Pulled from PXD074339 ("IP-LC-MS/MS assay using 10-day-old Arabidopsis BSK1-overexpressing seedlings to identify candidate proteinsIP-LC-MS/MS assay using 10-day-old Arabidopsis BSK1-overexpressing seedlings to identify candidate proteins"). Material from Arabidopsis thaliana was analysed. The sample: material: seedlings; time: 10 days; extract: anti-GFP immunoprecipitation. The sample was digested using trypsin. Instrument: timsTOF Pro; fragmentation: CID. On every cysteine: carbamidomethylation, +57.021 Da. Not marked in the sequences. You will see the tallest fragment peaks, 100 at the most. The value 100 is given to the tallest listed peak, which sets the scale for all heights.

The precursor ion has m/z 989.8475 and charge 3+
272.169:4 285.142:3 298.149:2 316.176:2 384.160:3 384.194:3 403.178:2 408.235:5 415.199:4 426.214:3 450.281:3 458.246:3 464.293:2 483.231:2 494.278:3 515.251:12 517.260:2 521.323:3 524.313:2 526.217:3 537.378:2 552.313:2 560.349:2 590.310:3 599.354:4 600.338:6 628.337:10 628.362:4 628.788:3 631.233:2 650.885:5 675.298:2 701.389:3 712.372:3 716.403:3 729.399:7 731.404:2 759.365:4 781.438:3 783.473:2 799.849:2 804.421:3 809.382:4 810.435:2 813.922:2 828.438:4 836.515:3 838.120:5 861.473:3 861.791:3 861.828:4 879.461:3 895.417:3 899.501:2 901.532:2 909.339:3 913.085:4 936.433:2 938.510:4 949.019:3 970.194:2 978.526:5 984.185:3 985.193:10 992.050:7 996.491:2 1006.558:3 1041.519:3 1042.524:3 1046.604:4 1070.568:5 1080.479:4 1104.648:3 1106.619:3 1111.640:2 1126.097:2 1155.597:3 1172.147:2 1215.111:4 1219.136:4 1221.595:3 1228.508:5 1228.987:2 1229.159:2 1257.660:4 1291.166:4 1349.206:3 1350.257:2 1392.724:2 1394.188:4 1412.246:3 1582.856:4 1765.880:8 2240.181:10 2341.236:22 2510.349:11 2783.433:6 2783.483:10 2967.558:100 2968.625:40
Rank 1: ALSDAGLTVEDVHMVEVVGSGSRVPAMIK [highly likely]
Mods: none
Chemical formula: C127H215N35O42S2
Monoisotopic mass: 2966.5205 Da
Mass error: +0.0 ppm
Backbone bonds with an ion: 10 of 28
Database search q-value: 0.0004
Order not shown by the fragments: A1-L2, S3-D4, E10-E16, V17-G21, S22-R23, V24-K29
Peak assignments:
- b6, 515.251
- a7, 600.338
- b7, 628.337
- y13^2, 650.885
- a8, 701.389
- b8, 729.399
- b9-18, 810.435
- b9, 828.438
- y8, 901.532
- prec-17^3, 984.185
- b20-18^2, 996.491
- y20^2, 1070.568
- b23^2, 1155.597
- y25^2, 1291.166
- y24, 2510.349
- y27, 2783.433
- prec, 2967.558